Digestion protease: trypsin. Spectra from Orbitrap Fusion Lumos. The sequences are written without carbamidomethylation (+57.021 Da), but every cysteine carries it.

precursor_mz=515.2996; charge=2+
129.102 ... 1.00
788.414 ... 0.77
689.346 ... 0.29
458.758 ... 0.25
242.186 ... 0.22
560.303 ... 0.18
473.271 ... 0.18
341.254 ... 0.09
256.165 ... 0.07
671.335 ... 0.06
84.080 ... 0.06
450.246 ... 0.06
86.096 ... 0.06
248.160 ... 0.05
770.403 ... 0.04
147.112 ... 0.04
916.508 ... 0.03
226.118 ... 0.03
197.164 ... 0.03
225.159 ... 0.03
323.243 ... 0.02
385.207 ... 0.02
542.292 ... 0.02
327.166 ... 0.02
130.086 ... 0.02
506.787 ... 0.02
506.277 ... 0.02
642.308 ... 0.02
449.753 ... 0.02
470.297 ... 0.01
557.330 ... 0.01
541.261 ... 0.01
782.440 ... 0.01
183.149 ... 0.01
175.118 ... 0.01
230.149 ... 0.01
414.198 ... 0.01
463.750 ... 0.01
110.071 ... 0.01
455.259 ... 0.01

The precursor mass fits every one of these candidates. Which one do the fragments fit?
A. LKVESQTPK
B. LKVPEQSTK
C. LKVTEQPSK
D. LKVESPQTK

D
b and y ions matched to peaks: 11 for A, 9 for B, 7 for C and 13 for D.

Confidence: 99%
Assigned peaks:
129.102  y1-H2O
788.414  y7
689.346  y6
458.758  y8++
242.186  b2
560.303  y5
473.271  y4
341.254  b3
671.335  y6-H2O
84.080  K-NH3 immonium
450.246  y8-NH3++
86.096  L/I immonium
248.160  y2
770.403  y7-H2O
147.112  y1
916.508  y8
226.118  int(PQ)
225.159  b2-NH3
323.243  b3-H2O
542.292  y5-H2O
327.166  int(PQT)
130.086  y1-NH3
506.787  precursor-NH3++
449.753  y8-H2O++
470.297  b4
557.330  b5
782.440  b7
230.149  y2-H2O
414.198  int(SPQT)
455.259  y4-H2O